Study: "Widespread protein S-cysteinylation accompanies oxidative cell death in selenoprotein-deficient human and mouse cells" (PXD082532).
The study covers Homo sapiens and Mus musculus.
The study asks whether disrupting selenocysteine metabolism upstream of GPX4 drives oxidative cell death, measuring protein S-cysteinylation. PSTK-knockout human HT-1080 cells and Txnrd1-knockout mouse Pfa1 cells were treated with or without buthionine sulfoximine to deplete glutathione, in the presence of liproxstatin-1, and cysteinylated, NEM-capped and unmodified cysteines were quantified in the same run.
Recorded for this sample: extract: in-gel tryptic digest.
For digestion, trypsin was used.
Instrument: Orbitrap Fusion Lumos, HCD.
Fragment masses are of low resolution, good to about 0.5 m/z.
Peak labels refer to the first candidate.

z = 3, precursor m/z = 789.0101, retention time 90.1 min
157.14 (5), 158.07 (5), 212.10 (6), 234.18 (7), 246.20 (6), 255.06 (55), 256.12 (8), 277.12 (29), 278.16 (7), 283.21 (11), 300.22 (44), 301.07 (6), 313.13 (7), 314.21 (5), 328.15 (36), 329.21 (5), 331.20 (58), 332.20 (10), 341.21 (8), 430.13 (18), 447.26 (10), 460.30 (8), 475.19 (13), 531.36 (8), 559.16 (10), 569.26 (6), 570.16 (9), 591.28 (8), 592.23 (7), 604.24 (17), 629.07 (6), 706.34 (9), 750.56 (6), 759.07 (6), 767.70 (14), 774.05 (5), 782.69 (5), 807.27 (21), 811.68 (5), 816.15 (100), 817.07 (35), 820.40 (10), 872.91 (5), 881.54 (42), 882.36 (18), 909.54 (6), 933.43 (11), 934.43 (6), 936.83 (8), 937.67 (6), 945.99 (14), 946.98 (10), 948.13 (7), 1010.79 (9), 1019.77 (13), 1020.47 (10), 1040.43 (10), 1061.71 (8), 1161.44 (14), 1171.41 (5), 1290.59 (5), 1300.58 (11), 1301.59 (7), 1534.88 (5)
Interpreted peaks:
234.18,y2
331.20,y3
460.30,y4
591.28,y5
706.34,y6
820.40,y7
933.43,y8
531.36,y9++
1290.59,y11
767.70,y13++
816.15,y14++
881.54,y15++
945.99,y16++
1019.77,y17++
328.15,b2
475.19,b3
604.24,b4
313.13,y3-H2O
936.83,y16-H2O++
1171.41,b9-H2O
300.22,a2
447.26,a3
1161.44,a9
934.43,y8 13C
What it could be:
* C[Nethylmaleimide]VFEMPNENDKLNDMEPSK | 0.99
Formula: C99H153N25O36S3
Matched intensity: 53%
Precursor neutral mass: 2364.008 Da
Order not fixed by the main ion series: C1-V2, N7-E8, N9-D10, S18-K19